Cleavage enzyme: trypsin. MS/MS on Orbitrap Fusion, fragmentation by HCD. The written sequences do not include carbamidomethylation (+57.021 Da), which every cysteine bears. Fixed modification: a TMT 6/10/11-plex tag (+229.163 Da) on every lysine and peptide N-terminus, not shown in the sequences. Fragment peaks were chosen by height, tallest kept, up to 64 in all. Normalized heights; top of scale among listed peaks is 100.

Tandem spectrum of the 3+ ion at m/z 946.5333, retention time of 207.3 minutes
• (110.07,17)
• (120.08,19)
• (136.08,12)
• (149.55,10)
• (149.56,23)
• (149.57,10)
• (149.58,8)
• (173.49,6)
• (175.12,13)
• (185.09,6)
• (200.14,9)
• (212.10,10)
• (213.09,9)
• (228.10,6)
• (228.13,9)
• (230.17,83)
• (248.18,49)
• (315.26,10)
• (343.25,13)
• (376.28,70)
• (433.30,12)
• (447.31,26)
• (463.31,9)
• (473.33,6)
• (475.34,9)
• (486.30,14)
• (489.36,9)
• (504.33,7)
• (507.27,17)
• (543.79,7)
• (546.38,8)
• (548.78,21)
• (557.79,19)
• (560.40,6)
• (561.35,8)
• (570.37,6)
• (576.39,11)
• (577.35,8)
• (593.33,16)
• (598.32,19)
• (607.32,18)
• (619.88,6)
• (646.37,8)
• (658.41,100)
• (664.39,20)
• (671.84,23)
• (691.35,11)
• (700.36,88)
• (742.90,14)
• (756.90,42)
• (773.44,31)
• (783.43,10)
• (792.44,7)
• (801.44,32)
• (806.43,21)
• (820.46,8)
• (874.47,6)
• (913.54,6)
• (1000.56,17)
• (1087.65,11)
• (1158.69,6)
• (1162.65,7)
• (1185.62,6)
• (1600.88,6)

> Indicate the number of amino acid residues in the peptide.
Residue count: 22.

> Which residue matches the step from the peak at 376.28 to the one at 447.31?
For a gap of 71.03, the match is alanine (A), with residue mass 71.04.

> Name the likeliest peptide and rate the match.
YALSHPDTVEGLVLINIDPNAK, probability 0.99

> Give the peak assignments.
110.07 -> immonium H; 136.08 -> immonium Y; 185.09 -> int. PD-CO; 200.14 -> int. IN-CO; 212.10 -> int. PN; 213.09 -> int. PD; 228.13 -> int. IN; 230.17 -> whole tag; 376.28 -> y1; 447.31 -> y2; 507.27 -> b7++; 548.78 -> b8-H2O++; 557.79 -> b8++; 561.35 -> y3; 577.35 -> b3; 598.32 -> b9-H2O++; 607.32 -> b9++; 646.37 -> b4-H2O; 658.41 -> y4; 664.39 -> b4; 671.84 -> b10++; 691.35 -> b11-H2O++; 700.36 -> b11++; 756.90 -> b12++; 773.44 -> y5; 783.43 -> b5-H2O; 801.44 -> b5; 806.43 -> b13++; 1000.56 -> y7